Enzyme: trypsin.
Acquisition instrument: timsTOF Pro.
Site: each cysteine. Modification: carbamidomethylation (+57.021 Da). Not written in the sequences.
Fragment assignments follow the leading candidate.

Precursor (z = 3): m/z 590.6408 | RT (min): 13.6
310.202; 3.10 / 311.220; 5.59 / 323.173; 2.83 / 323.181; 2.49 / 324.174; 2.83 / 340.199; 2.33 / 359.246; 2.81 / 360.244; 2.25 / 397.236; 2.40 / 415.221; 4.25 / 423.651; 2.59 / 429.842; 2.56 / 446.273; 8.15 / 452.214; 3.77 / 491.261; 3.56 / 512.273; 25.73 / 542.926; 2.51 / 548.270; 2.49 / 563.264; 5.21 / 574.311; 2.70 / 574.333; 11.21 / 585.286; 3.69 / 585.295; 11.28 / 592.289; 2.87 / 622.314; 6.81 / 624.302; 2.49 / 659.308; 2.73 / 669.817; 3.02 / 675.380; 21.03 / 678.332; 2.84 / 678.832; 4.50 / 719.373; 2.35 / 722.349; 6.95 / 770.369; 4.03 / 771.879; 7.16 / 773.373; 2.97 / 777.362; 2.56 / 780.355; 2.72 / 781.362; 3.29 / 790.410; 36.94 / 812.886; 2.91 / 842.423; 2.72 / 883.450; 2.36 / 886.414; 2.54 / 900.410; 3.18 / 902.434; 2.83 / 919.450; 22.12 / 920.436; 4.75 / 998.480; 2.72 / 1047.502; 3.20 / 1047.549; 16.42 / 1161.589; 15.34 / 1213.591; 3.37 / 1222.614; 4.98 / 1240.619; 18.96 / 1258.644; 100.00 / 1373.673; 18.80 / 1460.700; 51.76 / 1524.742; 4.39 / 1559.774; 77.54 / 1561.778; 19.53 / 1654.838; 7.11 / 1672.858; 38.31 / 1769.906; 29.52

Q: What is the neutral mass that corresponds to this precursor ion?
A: Multiplying (m/z − 1.00728) by 3 gives a neutral mass of 1768.901 Da.

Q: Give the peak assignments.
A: 1258.64 [y(11)+], 1559.77 [y(14)+], 1460.70 [y(13)+], 1672.86 [y(15)+], 790.41 [y(7)+], 1769.91 [parent+], 512.27 [b(5)+], 919.45 [y(8)+], 675.38 [y(6)+], 1240.62 [y(11)-H2O+], 1373.67 [y(12)+], 1047.55 [y(9)+], 1161.59 [y(10)+], 574.33 [y(5)+], 446.27 [y(4)+], 771.88 [y(14)-NH3++], 1654.84 [y(15)-H2O+], 722.35 [y(13)-NH3++], 678.83 [y(12)-NH3++], 1524.74 [b(14)+], 415.22 [internal LVSD], 773.37 [y(7)-NH3+], 678.33 [y(12)-H2O++], 902.43 [y(8)-NH3+], 359.25 [y(3)+], 548.27 [b(10)++], 340.20 [internal PNK]

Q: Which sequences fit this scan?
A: PLVSDPNKEDTQSLAR, probability 0.99

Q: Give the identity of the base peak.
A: The ion at m/z 1258.644 is y(11)+, corresponding to the last 11 residues (PNKEDTQSLAR), charge 1+.